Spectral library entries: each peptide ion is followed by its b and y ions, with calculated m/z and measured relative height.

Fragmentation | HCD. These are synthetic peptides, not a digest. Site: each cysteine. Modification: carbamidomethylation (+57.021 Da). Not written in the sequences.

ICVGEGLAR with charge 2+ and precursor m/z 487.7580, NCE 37
[
175.119 : 328 <y(1)>;
246.156 : 65 <y(2)>;
274.122 : 469 <b(2)>;
301.666 : 1 <y(6)^2>;
351.201 : 2 <y(7)^2>;
359.240 : 28 <y(3)>;
373.190 : 10 <b(3)>;
416.262 : 444 <y(4)>;
430.212 : 3 <b(4)>;
431.216 : 9 <y(8)^2>;
545.304 : 90 <y(5)>;
602.326 : 1000 <y(6)>;
616.276 : 5 <b(6)>;
701.394 : 877 <y(7)>;
861.425 : 363 <y(8)>
]

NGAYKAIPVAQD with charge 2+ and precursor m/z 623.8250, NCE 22
[
134.045 : 24 <y(1)>;
172.072 : 50 <b(2)>;
243.109 : 134 <b(3)>;
262.103 : 349 <y(2)>;
333.140 : 251 <y(3)>;
406.172 : 31 <b(4)>;
408.224 : 83 <b(8)^2>;
457.758 : 82 <b(9)^2>;
493.277 : 218 <b(10)^2>;
529.262 : 852 <y(5)>;
534.267 : 40 <b(5)>;
557.306 : 220 <b(11)^2>;
605.304 : 70 <b(6)>;
642.346 : 23 <y(6)>;
718.388 : 1000 <b(7)>;
815.441 : 38 <b(8)>;
841.478 : 57 <y(8)>;
914.509 : 539 <b(9)>;
985.547 : 541 <b(10)>;
1004.541 : 125 <y(9)>
]

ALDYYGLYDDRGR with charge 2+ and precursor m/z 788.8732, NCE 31
[
175.119 : 65 <y(1)>;
185.128 : 68 <b(2)>;
232.140 : 99 <y(2)>;
300.155 : 253 <b(3)>;
388.242 : 304 <y(3)>;
463.219 : 79 <b(4)>;
476.236 : 63 <y(8)^2>;
503.268 : 193 <y(4)>;
557.767 : 71 <y(9)^2>;
618.295 : 45 <y(5)>;
626.282 : 32 <b(5)>;
639.299 : 1000 <y(10)^2>;
683.304 : 53 <b(6)>;
696.813 : 121 <y(11)^2>;
753.355 : 16 <y(12)^2>;
781.359 : 36 <y(6)>;
796.388 : 44 <b(7)>;
951.464 : 49 <y(8)>;
959.451 : 12 <b(8)>;
1074.478 : 14 <b(9)>;
1114.528 : 36 <y(9)>;
1189.505 : 18 <b(10)>;
1402.627 : 14 <b(12)>
]

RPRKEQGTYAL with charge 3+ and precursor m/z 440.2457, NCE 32
[
132.102 : 569 <y(1)>;
203.139 : 176 <y(2)>;
254.161 : 9 <b(2)>;
269.682 : 14 <b(4)^2>;
334.204 : 23 <b(5)^2>;
366.202 : 9 <y(3)>;
398.233 : 21 <b(6)^2>;
410.262 : 9 <b(3)>;
426.744 : 48 <b(7)^2>;
477.267 : 317 <b(8)^2>;
558.799 : 1000 <b(9)^2>;
594.318 : 938 <b(10)^2>
]

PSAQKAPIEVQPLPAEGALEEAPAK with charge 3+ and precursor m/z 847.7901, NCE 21
[
147.113 : 11 <y(1)>;
185.092 : 22 <b(2)>;
256.129 : 17 <b(3)>;
315.203 : 94 <y(3)>;
384.188 : 61 <b(4)>;
386.240 : 60 <y(4)>;
397.232 : 10 <b(8)^2>;
461.753 : 74 <b(9)^2>;
511.287 : 161 <b(10)^2>;
512.283 : 100 <b(5)>;
515.282 : 25 <y(5)>;
543.277 : 5 <y(11)^2>;
575.317 : 1000 <b(11)^2>;
583.320 : 135 <b(6)>;
591.804 : 618 <y(12)^2>;
623.843 : 284 <b(12)^2>;
644.325 : 39 <y(6)>;
648.346 : 11 <y(13)^2>;
680.373 : 627 <b(7)>;
680.385 : 627 <b(13)^2>;
696.872 : 407 <y(14)^2>;
728.912 : 13 <b(14)^2>;
757.409 : 35 <y(7)>;
760.901 : 55 <y(15)^2>;
764.430 : 16 <b(15)^2>;
793.457 : 70 <b(8)>;
810.436 : 14 <y(16)^2>;
828.446 : 22 <y(8)>;
828.951 : 30 <b(16)^2>;
857.462 : 7 <b(17)^2>;
885.468 : 99 <y(9)>;
892.981 : 10 <b(18)^2>;
922.499 : 68 <b(9)>;
949.523 : 8 <b(19)^2>;
980.025 : 10 <y(19)^2>;
1014.510 : 47 <y(10)>;
1015.544 : 37 <y(20)^2>;
1021.568 : 111 <b(10)>;
1078.565 : 17 <b(21)^2>;
1085.547 : 28 <y(11)>;
1114.084 : 8 <b(22)^2>;
1149.626 : 265 <b(11)>;
1182.600 : 736 <y(12)>;
1295.684 : 26 <y(13)>;
1359.763 : 77 <b(13)>;
1392.737 : 315 <y(14)>;
1520.796 : 9 <y(15)>
]

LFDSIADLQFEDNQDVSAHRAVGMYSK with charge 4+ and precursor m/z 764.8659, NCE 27
[
147.113 : 143 <y(1)>;
199.108 : 32 <y(3)^2>;
234.145 : 62 <y(2)>;
261.160 : 365 <b(2)>;
376.187 : 199 <b(3)>;
397.208 : 98 <y(3)>;
456.242 : 45 <y(8)^2>;
463.219 : 163 <b(4)>;
524.771 : 37 <y(9)^2>;
528.249 : 36 <y(4)>;
560.290 : 52 <y(10)^2>;
576.303 : 89 <b(5)>;
585.270 : 134 <y(5)>;
593.281 : 32 <y(16)^3>;
603.806 : 178 <y(11)^2>;
636.295 : 49 <y(17)^3>;
647.340 : 70 <b(6)>;
653.340 : 173 <y(12)^2>;
684.339 : 35 <y(6)>;
685.318 : 93 <y(18)^3>;
710.854 : 281 <y(13)^2>;
755.376 : 38 <y(7)>;
762.367 : 310 <b(7)>;
774.883 : 118 <y(14)^2>;
804.041 : 37 <y(21)^3>;
827.720 : 55 <y(22)^3>;
831.904 : 299 <y(15)^2>;
875.451 : 117 <b(8)>;
889.418 : 478 <y(16)^2>;
894.426 : 55 <y(24)^3>;
953.939 : 508 <y(17)^2>;
1003.509 : 100 <b(9)>;
1027.473 : 1000 <y(18)^2>;
1048.536 : 49 <y(9)>;
1073.490 : 32 <b(19)^2>;
1091.503 : 242 <y(19)^2>;
1119.573 : 29 <y(10)>;
1148.045 : 129 <y(20)^2>;
1150.578 : 28 <b(10)>;
1205.558 : 136 <y(21)^2>;
1241.077 : 107 <y(22)^2>;
1305.673 : 46 <y(12)>;
1420.700 : 23 <y(13)>
]

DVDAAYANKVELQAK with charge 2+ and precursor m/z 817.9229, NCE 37
[
147.113 : 152 <y(1)>;
215.103 : 646 <b(2)>;
218.150 : 283 <y(2)>;
330.130 : 1000 <b(3)>;
346.208 : 114 <y(3)>;
401.167 : 441 <b(4)>;
408.253 : 10 <y(7)^2>;
459.293 : 223 <y(4)>;
465.274 : 16 <y(8)^2>;
472.204 : 247 <b(5)>;
500.793 : 24 <y(9)^2>;
582.325 : 64 <y(10)^2>;
588.335 : 262 <y(5)>;
617.843 : 33 <y(11)^2>;
635.267 : 55 <b(6)>;
653.362 : 29 <y(12)^2>;
687.404 : 208 <y(6)>;
706.304 : 31 <b(7)>;
710.875 : 30 <y(13)^2>;
760.409 : 5 <y(14)^2>;
815.499 : 84 <y(7)>;
820.347 : 6 <b(8)>;
929.541 : 138 <y(8)>;
948.442 : 7 <b(9)>;
1000.579 : 199 <y(9)>;
1047.510 : 35 <b(10)>;
1163.642 : 137 <y(10)>;
1176.553 : 50 <b(11)>;
1234.679 : 72 <y(11)>;
1289.637 : 13 <b(12)>;
1305.716 : 26 <y(12)>;
1420.743 : 30 <y(13)>
]

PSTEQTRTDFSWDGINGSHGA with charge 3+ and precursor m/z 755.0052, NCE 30
[
147.076 : 94 <y(2)>;
185.092 : 877 <b(2)>;
284.135 : 1000 <y(3)>;
286.140 : 166 <b(3)>;
371.167 : 151 <y(4)>;
428.189 : 387 <y(5)>;
508.736 : 470 <b(9)^2>;
542.232 : 579 <y(6)>;
582.270 : 94 <b(10)^2>;
625.786 : 108 <b(11)^2>;
644.289 : 85 <b(6)>;
655.316 : 132 <y(7)>;
712.337 : 843 <y(8)>;
776.339 : 185 <b(13)^2>;
804.850 : 149 <b(14)^2>;
810.363 : 122 <y(15)^2>;
827.364 : 649 <y(9)>;
860.887 : 92 <y(16)^2>;
861.392 : 159 <b(15)^2>;
924.917 : 205 <y(17)^2>;
989.438 : 132 <y(18)^2>;
990.440 : 134 <b(18)^2>;
1013.444 : 227 <y(10)>;
1016.464 : 332 <b(9)>;
1039.962 : 456 <y(19)^2>;
1083.478 : 684 <y(20)^2>;
1100.476 : 198 <y(11)>;
1163.533 : 117 <b(10)>;
1247.544 : 95 <y(12)>;
1250.565 : 276 <b(11)>
]

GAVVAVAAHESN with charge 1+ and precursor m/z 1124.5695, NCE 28
[
228.134 : 71 <b(3)>;
327.203 : 81 <b(4)>;
398.240 : 275 <b(5)>;
486.194 : 874 <y(4)>;
497.308 : 174 <b(6)>;
557.231 : 458 <y(5)>;
568.345 : 248 <b(7)>;
628.269 : 560 <y(6)>;
639.382 : 335 <b(8)>;
727.337 : 229 <y(7)>;
776.441 : 547 <b(9)>;
798.374 : 200 <y(8)>;
897.442 : 116 <y(9)>;
905.484 : 1000 <b(10)>;
992.516 : 339 <b(11)>
]

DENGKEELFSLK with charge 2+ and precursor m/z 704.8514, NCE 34
[
147.113 : 1000 <y(1)>;
245.077 : 701 <b(2)>;
260.197 : 550 <y(2)>;
347.229 : 751 <y(3)>;
359.120 : 139 <b(3)>;
401.664 : 10 <b(7)^2>;
416.141 : 185 <b(4)>;
458.206 : 29 <b(8)^2>;
494.297 : 453 <y(4)>;
497.284 : 102 <y(8)^2>;
525.795 : 231 <y(9)^2>;
544.236 : 54 <b(5)>;
575.257 : 26 <b(10)^2>;
582.817 : 479 <y(10)^2>;
607.381 : 290 <y(5)>;
647.338 : 185 <y(11)^2>;
673.279 : 122 <b(6)>;
736.424 : 341 <y(6)>;
802.321 : 202 <b(7)>;
865.467 : 723 <y(7)>;
915.405 : 224 <b(8)>;
993.562 : 144 <y(8)>;
1050.583 : 310 <y(9)>;
1062.474 : 61 <b(9)>;
1149.506 : 78 <b(10)>;
1164.626 : 132 <y(10)>;
1262.590 : 15 <b(11)>
]

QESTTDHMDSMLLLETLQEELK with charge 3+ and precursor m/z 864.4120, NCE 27
[
147.113 : 228 <y(1)>;
260.197 : 156 <y(2)>;
518.282 : 291 <y(4)>;
566.714 : 151 <b(10)^2>;
632.234 : 270 <b(11)^2>;
646.341 : 200 <y(5)>;
688.776 : 573 <b(12)^2>;
745.319 : 261 <b(13)^2>;
759.425 : 203 <y(6)>;
860.472 : 640 <y(7)>;
989.515 : 1000 <y(8)>;
1102.599 : 639 <y(9)>;
1215.683 : 246 <y(10)>;
1328.767 : 179 <y(11)>;
1376.546 : 263 <b(12)>
]

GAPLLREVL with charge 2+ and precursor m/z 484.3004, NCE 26
[
129.066 : 25 <b(2)>;
132.102 : 36 <y(1)>;
226.119 : 15 <b(3)>;
231.170 : 7 <y(2)>;
339.203 : 8 <b(4)>;
360.213 : 2 <y(3)>;
369.219 : 5 <b(7)^2>;
371.745 : 1 <y(6)^2>;
418.753 : 16 <b(8)^2>;
420.271 : 1000 <y(7)^2>;
452.287 : 5 <b(5)>;
455.790 : 4 <y(8)^2>;
516.314 : 32 <y(4)>;
608.388 : 6 <b(6)>;
629.398 : 123 <y(5)>;
737.430 : 26 <b(7)>;
742.482 : 71 <y(6)>;
836.499 : 28 <b(8)>;
839.535 : 93 <y(7)>
]

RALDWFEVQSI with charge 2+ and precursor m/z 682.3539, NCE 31
[
132.102 : 141 <y(1)>;
219.134 : 444 <y(2)>;
321.672 : 8 <b(5)^2>;
341.230 : 37 <b(3)>;
347.193 : 108 <y(3)>;
395.206 : 48 <b(6)^2>;
446.261 : 14 <y(4)>;
456.257 : 163 <b(4)>;
459.727 : 143 <b(7)^2>;
509.261 : 42 <b(8)^2>;
616.807 : 72 <b(10)^2>;
642.336 : 196 <b(5)>;
789.404 : 260 <b(6)>;
918.447 : 1000 <b(7)>;
1017.515 : 455 <b(8)>;
1145.574 : 336 <b(9)>;
1232.606 : 36 <b(10)>
]

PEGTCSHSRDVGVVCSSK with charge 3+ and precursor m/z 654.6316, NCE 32
[
147.113 : 141 <y(1)>;
227.103 : 368 <b(2)>;
234.145 : 66 <y(2)>;
284.124 : 65 <b(3)>;
321.177 : 71 <y(3)>;
481.208 : 77 <y(4)>;
580.276 : 145 <y(5)>;
642.275 : 70 <b(12)^2>;
665.830 : 60 <y(12)^2>;
691.810 : 195 <b(13)^2>;
709.346 : 59 <y(13)^2>;
736.366 : 66 <y(7)>;
789.362 : 254 <y(14)^2>;
868.396 : 1000 <y(16)^2>;
932.917 : 753 <y(17)^2>
]